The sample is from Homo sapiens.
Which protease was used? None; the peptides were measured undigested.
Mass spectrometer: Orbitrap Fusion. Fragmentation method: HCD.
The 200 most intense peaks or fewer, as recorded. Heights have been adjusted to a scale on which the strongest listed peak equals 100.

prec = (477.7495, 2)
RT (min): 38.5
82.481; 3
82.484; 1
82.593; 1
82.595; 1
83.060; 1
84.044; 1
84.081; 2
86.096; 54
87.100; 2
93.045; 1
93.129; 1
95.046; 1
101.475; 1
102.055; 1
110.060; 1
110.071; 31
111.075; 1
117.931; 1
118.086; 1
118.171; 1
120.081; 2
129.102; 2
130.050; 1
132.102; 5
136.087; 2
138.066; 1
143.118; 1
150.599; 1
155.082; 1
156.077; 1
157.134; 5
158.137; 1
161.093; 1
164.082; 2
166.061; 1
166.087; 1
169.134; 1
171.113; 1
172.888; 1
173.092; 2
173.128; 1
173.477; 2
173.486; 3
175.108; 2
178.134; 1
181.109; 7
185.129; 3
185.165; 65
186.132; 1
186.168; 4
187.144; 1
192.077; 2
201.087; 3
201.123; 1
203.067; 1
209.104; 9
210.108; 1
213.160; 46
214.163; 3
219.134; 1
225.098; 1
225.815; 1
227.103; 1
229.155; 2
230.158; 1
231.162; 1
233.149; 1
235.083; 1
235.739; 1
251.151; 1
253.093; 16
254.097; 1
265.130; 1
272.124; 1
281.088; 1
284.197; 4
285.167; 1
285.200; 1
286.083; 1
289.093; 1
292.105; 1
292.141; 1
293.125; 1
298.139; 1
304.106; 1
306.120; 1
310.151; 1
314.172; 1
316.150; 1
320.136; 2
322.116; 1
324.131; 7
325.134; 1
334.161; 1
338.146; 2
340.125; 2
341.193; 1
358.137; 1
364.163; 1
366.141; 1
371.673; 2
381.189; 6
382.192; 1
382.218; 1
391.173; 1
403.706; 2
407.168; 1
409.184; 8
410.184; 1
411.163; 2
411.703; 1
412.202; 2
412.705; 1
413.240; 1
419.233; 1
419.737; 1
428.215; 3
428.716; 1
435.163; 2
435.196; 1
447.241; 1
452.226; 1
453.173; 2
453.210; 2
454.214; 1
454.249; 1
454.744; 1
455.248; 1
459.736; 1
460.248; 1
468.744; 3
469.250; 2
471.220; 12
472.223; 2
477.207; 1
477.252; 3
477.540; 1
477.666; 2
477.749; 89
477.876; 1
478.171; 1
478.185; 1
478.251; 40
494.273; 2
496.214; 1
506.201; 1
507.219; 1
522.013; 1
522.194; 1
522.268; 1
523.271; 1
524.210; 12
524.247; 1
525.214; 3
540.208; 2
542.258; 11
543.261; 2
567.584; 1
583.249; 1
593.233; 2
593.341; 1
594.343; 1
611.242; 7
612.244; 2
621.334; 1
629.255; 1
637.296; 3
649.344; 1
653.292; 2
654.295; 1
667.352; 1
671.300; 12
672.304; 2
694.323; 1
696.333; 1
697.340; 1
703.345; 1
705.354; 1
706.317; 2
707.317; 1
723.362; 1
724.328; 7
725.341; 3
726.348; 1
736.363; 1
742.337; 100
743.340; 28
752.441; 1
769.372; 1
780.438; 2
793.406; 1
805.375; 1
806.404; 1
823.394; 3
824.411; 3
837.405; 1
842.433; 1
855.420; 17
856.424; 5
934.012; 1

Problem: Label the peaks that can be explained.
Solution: 742.337 y7+, 477.749 prec++, 185.165 a2+, 86.096 imm(L/I), 213.160 b2+, 110.071 imm(H), 743.340 y7+ iso1, 855.420 y8+, 253.093 int. HD, 471.220 y4+, 671.300 y6+, 542.258 y5+, 209.104 int. AH, 409.184 int. AEAH, 181.109 int. AH-CO, 724.328 y7-H2O+, 324.131 int. AHD, 856.424 y8+ iso1, 132.102 y1+, 157.134 int. LA-CO, 284.197 b3+, 186.168 a2+ iso1, 214.163 b2+ iso1, 185.129 int. LA, 468.744 prec-H2O++, 428.215 y8++, 201.087 int. AE, 823.394 b8+, 340.125 int. HDS, 453.173 int. EAHD, 653.292 y6-H2O+, 453.210 y4-H2O+, 338.146 int. EAH, 672.304 y6+ iso1, 469.250 prec-H2O++ iso1, 87.100 imm(L/I) iso1, 173.092 int. AE-CO, 412.202 b8++, 411.163 int. AHDS, 543.261 y5+ iso1, 371.673 y7++, 320.136 int. EAH-H2O, 472.223 y4+ iso1, 84.044 imm(E-H2O), 219.134 y2+, 413.240 b4+, 524.247 y5-H2O+, 111.075 imm(H) iso1, 254.097 int. HD iso1, 428.716 y8++ iso1, 314.172 int. LAE, 837.405 y8-H2O+, 736.363 b7+, 203.067 int. DS, 102.055 imm(E), 322.116 int. HDS-H2O, 158.137 int. LA-CO iso1, 412.705 b8++ iso1, 593.341 a6+, 186.132 int. LA iso1, 621.334 b6+, 201.123 y2-H2O+, 210.108 int. AH iso1, 325.134 int. AHD iso1, 454.214 y4-H2O+ iso1, 410.184 int. AEAH iso1, 654.295 y6-H2O+ iso1, 316.150 y3-H2O+, 272.124 int. AEA, 334.161 y3+, 225.098 int. HD-CO, 285.200 b3+ iso1

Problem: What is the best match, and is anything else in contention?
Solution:
1) VLAEAHDSL (99%)

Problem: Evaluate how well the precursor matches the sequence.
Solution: The error is +2.8 ppm, given a calculated m/z of 477.7482.

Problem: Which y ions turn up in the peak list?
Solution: y1, y2, y3, y4, y5, y6, y7 and y8.